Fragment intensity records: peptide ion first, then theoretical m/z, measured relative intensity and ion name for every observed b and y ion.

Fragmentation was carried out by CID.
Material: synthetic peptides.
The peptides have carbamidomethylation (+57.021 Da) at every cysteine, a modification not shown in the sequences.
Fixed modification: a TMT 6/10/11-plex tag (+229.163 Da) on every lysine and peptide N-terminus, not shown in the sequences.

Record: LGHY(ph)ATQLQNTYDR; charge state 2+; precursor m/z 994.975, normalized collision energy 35
```
343.254 (33) b1
400.276 (29) b2
453.209 (21) y3
519.254 (2) y8^2
537.335 (23) b3
540.758 (100) b7^2
554.257 (23) y4
569.778 (6) y9^2
597.299 (4) b8^2
605.297 (16) y10^2
661.329 (13) b9^2
668.300 (34) y5
718.350 (10) b10^2
726.811 (15) y11^2
768.874 (11) b11^2
780.364 (52) b4
795.341 (3) y12^2
796.358 (45) y6
823.852 (28) y13^2
850.406 (20) b12^2
851.401 (33) b5
907.919 (35) b13^2
909.442 (91) y7
952.449 (76) b6
1037.501 (46) y8
1080.508 (51) b7
1138.549 (42) y9
1193.592 (52) b8
1209.586 (43) y10
1321.650 (45) b9
1435.693 (29) b10
1452.615 (35) y11
1589.674 (13) y12
1646.696 (54) y13
1699.804 (5) b12
1814.831 (70) b13
```

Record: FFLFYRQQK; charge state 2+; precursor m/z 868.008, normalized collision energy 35
```
376.276 (60) y1
377.239 (71) b1
394.751 (2) y4^2
476.282 (2) y5^2
504.334 (22) y2
524.307 (75) b2
549.817 (13) y6^2
552.316 (6) b6^2
606.359 (11) y7^2
616.345 (13) b7^2
632.393 (43) y3
637.391 (81) b3
679.893 (41) y8^2
784.460 (57) b4
788.494 (70) y4
947.523 (30) b5
951.557 (52) y5
1098.626 (84) y6
1103.624 (40) b6
1211.710 (70) y7
1231.682 (14) b7
1358.778 (100) y8
1359.741 (90) b8
```

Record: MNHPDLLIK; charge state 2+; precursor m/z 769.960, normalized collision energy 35
```
358.268 (5) y4^2
361.211 (13) b1
376.276 (85) y1
412.700 (2) b5^2
464.307 (2) y6^2
469.242 (4) b6^2
475.254 (22) b2
489.360 (28) y2
525.784 (2) b7^2
589.858 (2) y8^2
602.444 (28) y3
612.313 (65) b3
709.365 (4) b4
715.528 (76) y4
824.392 (56) b5
830.555 (13) y5
927.608 (100) y6
937.476 (5) b6
1050.560 (20) b7
1064.667 (6) y7
1163.644 (44) b8
1178.709 (11) y8
```

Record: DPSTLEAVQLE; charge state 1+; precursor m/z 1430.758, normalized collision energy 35
```
529.282 (3) b3
630.330 (9) b4
743.414 (19) b5
872.456 (65) b6
943.493 (85) b7
1042.562 (95) b8
1086.568 (13) y10
1170.620 (100) b9
1283.704 (63) b10
```

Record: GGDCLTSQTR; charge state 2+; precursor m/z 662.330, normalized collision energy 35
```
276.167 (5) y2
287.192 (2) b1
344.213 (3) b2
404.225 (4) y3
459.240 (85) b3
490.727 (3) y8^2
491.257 (16) y4
592.305 (9) y5
619.271 (12) b4
705.389 (6) y6
732.355 (18) b5
833.402 (18) b6
865.420 (100) y7
920.435 (9) b7
980.447 (3) y8
1037.468 (4) y9
1048.493 (14) b8
1149.541 (13) b9
```

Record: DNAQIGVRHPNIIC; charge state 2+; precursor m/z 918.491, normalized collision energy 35
```
345.197 (16) b1
459.240 (3) b2
530.277 (4) b3
542.309 (3) b8^2
610.839 (6) b9^2
616.312 (4) y5
658.336 (14) b4
659.365 (5) b10^2
716.386 (21) b11^2
746.396 (6) y13^2
753.371 (4) y6
771.420 (10) b5
772.928 (45) b12^2
828.441 (15) b6
829.470 (100) b13^2
909.472 (16) y7
927.510 (5) b7
1008.541 (2) y8
1065.562 (16) y9
1083.611 (12) b8
1178.646 (6) y10
1220.670 (14) b9
1306.705 (2) y11
1377.742 (3) y12
1491.785 (11) y13
```

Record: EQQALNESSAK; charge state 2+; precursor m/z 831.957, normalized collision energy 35
```
359.213 (42) b1
375.713 (2) y5^2
376.276 (55) y1
447.313 (25) y2
487.271 (46) b2
489.277 (2) y7^2
534.345 (35) y3
588.825 (6) y9^2
615.330 (86) b3
621.377 (100) y4
686.367 (94) b4
750.419 (44) y5
799.451 (95) b5
864.462 (92) y6
913.494 (45) b6
977.547 (76) y7
1042.537 (68) b7
1048.584 (70) y8
1129.569 (23) b8
1176.642 (34) y9
1216.601 (16) b9
1287.638 (42) b10
1304.701 (37) y10
```

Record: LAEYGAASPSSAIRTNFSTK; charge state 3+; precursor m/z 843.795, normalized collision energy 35
```
343.254 (20) b1
376.276 (15) y1
414.291 (18) b2
477.323 (5) y2
541.811 (4) y7^2
543.334 (39) b3
564.355 (10) y3
598.353 (2) y8^2
633.872 (4) y9^2
677.388 (4) y10^2
706.397 (20) b4
711.424 (10) y4
720.904 (4) y11^2
763.419 (15) b5
769.430 (21) y12^2
802.436 (21) b14^2
812.946 (34) y13^2
825.467 (27) y5
834.456 (19) b6
848.465 (8) y14^2
852.960 (2) b15^2
883.984 (9) y15^2
905.493 (19) b7
909.981 (6) b16^2
912.494 (56) y16^2
926.514 (16) y6
983.515 (5) b17^2
992.525 (24) b8
994.026 (48) y17^2
1027.031 (6) b18^2
1058.547 (20) y18^2
1077.555 (5) b19^2
1082.616 (2) y7
1089.578 (1) b9
1094.066 (100) y19^2
1176.610 (4) b10
1263.642 (1) b11
1334.679 (4) b12
1447.763 (2) b13
1537.854 (6) y12
1624.886 (2) y13
```

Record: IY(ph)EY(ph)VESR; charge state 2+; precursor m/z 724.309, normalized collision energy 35
```
262.151 (11) y2
343.254 (10) b1
391.194 (5) y3
490.262 (5) y4
586.284 (5) b2
715.327 (100) b3
733.292 (5) y5
862.334 (2) y6
958.356 (6) b4
1057.425 (10) b5
1105.364 (11) y7
1186.467 (22) b6
1273.499 (10) b7
```

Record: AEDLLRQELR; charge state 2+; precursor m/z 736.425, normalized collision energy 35
```
288.203 (40) y2
301.207 (4) b1
417.246 (2) y3
430.250 (15) b2
464.290 (13) y7^2
521.804 (8) y8^2
528.306 (2) b7^2
545.277 (72) b3
592.827 (6) b8^2
649.369 (16) b9^2
658.361 (100) b4
701.405 (20) y5
771.445 (13) b5
814.489 (2) y6
927.546 (48) b6
1042.600 (13) y8
1055.605 (3) b7
1184.647 (70) b8
1297.731 (18) b9
```

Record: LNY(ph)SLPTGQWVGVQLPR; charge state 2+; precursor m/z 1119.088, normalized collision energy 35
```
343.254 (4) b1
385.256 (2) y3
457.297 (8) b2
513.314 (10) y4
570.320 (2) y10^2
612.383 (12) y5
669.404 (28) y6
700.327 (8) b3
725.912 (3) y13^2
768.473 (15) y7
769.428 (15) y14^2
787.359 (17) b4
890.943 (4) y15^2
900.443 (50) b5
947.964 (4) y16^2
954.552 (28) y8
997.496 (9) b6
1082.611 (13) y9
1098.543 (15) b7
1139.632 (16) y10
1155.565 (3) b8
1240.680 (14) y11
1283.623 (13) b9
1337.732 (100) y12
1450.817 (13) y13
1469.703 (10) b10
1537.849 (12) y14
1568.771 (17) b11
1625.793 (5) b12
1724.861 (12) b13
1780.878 (3) y15
1852.920 (5) b14
1894.921 (11) y16
1966.004 (6) b15
```

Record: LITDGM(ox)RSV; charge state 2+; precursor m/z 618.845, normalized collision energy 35
```
205.118 (1) y2
343.254 (10) b1
361.219 (2) y3
456.338 (10) b2
516.789 (13) b7^2
557.386 (4) b3
560.305 (11) b8^2
565.276 (62) y5
672.413 (100) b4
680.303 (1) y6
729.434 (2) b5
781.351 (5) y7
876.470 (3) b6
894.435 (9) y8
```

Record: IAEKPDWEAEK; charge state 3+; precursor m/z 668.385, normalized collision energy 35
```
343.254 (3) b1
376.276 (4) y1
414.291 (2) b2
450.800 (5) b4^2
505.318 (2) y2
543.334 (4) b3
556.839 (100) b6^2
576.355 (7) y3
649.879 (3) b7^2
705.398 (2) y4
714.400 (6) b8^2
730.911 (6) y8^2
749.919 (2) b9^2
795.432 (2) y9^2
814.440 (2) b10^2
830.951 (9) y10^2
891.477 (38) y5
1103.557 (3) y7
```

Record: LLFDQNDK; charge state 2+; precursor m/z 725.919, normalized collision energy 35
```
343.254 (100) b1
376.276 (59) y1
456.338 (26) b2
491.303 (6) y2
554.795 (2) y7^2
603.407 (14) b3
605.346 (11) y3
718.434 (71) b4
733.404 (35) y4
846.492 (6) b5
848.431 (18) y5
960.535 (8) b6
995.500 (29) y6
1075.562 (58) b7
1108.584 (29) y7
```